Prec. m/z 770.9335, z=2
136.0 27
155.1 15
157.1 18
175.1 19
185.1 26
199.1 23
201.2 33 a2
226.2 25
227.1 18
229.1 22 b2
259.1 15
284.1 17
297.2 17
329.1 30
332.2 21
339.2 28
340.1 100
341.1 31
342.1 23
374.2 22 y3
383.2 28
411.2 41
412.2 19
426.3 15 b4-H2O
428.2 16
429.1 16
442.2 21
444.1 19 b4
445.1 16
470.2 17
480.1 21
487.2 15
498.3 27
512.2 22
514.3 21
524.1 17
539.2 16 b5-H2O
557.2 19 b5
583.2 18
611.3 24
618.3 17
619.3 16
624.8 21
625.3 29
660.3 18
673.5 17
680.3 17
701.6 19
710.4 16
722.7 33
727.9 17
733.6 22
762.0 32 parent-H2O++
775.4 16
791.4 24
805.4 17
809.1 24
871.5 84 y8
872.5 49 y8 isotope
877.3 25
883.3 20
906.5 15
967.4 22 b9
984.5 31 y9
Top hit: VETNLLPSLAEINK
Confidence: very likely
Mods: none; Share of listed intensity explained: 24%; Order not shown by the fragments: V1-E2, T3-N4, P7-L9, A10-E11, I12-K14

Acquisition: The sample was sourced from Trichodesmium erythraeum IMS101. Sample details: strain: IMS101. Protease for the digest: trypsin. Acquired on Orbitrap Fusion. Fragments were measured at unit resolution, so match them within 0.5 m/z.